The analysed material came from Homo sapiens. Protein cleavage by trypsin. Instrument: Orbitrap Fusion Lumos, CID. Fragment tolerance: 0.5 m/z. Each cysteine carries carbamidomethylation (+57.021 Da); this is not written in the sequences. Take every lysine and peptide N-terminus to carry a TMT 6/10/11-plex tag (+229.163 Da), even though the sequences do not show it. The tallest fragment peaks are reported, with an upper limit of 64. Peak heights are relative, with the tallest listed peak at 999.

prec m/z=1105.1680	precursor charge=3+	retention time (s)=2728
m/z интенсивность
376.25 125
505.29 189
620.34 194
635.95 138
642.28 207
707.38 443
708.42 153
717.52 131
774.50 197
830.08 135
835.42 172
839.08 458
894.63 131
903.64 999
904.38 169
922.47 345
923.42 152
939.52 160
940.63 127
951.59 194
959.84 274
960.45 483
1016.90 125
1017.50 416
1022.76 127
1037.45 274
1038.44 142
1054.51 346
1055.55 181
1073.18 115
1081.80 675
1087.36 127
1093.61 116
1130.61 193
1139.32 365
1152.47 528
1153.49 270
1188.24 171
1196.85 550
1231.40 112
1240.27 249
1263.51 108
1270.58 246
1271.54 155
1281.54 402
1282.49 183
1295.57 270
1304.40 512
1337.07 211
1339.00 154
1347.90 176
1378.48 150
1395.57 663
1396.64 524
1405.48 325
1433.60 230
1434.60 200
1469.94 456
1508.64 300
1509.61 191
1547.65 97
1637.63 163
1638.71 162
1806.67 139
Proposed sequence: HSTSPSLDSEYNEELNEDDSQSDEK (secure, 99%)
Mods: only the fixed ones
Elemental formula: C130[13C]8H211N33[15N]2O59
Calculated monoisotopic mass: 3312.4795 Da
Intensity explained: 89%
Bonds covered: 19 of 24
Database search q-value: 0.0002
Source protein: Replication factor C subunit 1 (RFC1, P35251)
Protein's organism: Homo sapiens
Residues whose order the peaks leave open: H1-S4, P5-L7
Labelled peaks: {"903.64": "b14++", "1081.80": "b17++", "1395.57": "y10", "1196.85": "b19++", "1152.47": "y8", "1396.64": "y10 M+1", "1304.40": "b21++", "960.45": "b15++", "839.08": "b13++", "1469.94": "b24++", "707.38": "y4", "1281.54": "y9", "1139.32": "b18++", "1054.51": "b8", "922.47": "y6", "1405.48": "b23++", "1508.64": "y11", "1037.45": "y7", "1153.49": "y8 M+1", "1240.27": "b20++", "1270.58": "b10", "1433.60": "b11", "1337.07": "y21++", "642.28": "b4", "1434.60": "b11 M+1", "774.50": "b12++", "620.34": "y3", "1130.61": "y17++", "1509.61": "y11 M+1", "505.29": "y2", "1282.49": "y9 M+1", "1055.55": "b8 M+1", "1347.90": "b22++", "835.42": "y5", "1188.24": "y18++", "904.38": "y6-H2O", "1637.63": "y12", "1638.71": "y12 M+1", "939.52": "b7", "1271.54": "b10 M+1", "1339.00": "b22-NH3++ or b22-H2O++", "708.42": "y4 M+1", "923.42": "y6 M+1", "1378.48": "y10-NH3", "1038.44": "y7 M+1", "635.95": "b10++", "830.08": "b13-H2O++", "717.52": "b11++", "1022.76": "y15++", "1087.36": "y16++", "376.25": "y1", "1016.90": "b16++", "1263.51": "y9-H2O", "1547.65": "b12"}